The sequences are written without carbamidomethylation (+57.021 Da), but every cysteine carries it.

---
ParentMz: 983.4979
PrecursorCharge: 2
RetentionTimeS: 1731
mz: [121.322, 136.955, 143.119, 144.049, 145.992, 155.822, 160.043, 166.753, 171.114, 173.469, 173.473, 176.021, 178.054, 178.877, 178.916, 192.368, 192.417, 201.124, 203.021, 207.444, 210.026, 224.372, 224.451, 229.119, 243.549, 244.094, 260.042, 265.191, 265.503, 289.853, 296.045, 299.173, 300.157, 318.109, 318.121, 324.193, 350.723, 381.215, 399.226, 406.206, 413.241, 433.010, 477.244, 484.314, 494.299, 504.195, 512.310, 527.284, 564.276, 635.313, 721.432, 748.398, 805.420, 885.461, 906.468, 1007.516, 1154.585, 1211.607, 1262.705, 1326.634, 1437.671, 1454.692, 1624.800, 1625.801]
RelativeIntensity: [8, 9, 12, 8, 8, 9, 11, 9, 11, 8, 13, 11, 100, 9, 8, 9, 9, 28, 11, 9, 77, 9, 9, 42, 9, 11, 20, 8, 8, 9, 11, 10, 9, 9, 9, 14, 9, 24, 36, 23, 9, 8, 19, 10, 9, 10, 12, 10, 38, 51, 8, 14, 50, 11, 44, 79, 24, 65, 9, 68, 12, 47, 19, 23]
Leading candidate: EVIGLQDGFTTGLASAGSSR (prob. 0.99)
Formula: C83H136N24O31
Monoisotopic mass: 1964.9803 Da
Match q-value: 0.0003
Taxon: Kuenenia stuttgartiensis
Stretches of unproven order: E1-V2, G17-R20
What each peak is: y4 406.206 | y5 477.244 | y6 564.276 | y7 635.313 | y8 748.398 | y9 805.420 | y10 906.468 | y11 1007.516 | y12 1154.585 | y13 1211.607 | y14 1326.634 | y15 1454.692 | y17 1624.800 | b2 229.119 | b4 399.226 | b5 512.310 | y15-NH3 1437.671 | b3-H2O 324.193 | b4-H2O 381.215 | b5-H2O 494.299 | a2 201.124 | a5 484.314 | int(IG-CO) 143.119 | int(IG) 171.114 | int(QD) 244.094 | int(GLQ) 299.173 | y17 13C 1625.801

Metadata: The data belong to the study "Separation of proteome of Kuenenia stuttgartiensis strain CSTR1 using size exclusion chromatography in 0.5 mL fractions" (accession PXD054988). Taxonomy: Candidatus Kuenenia stuttgartensis. The proteins underwent trypsin digestion. The spectra come from Orbitrap Fusion, and fragmentation was by HCD.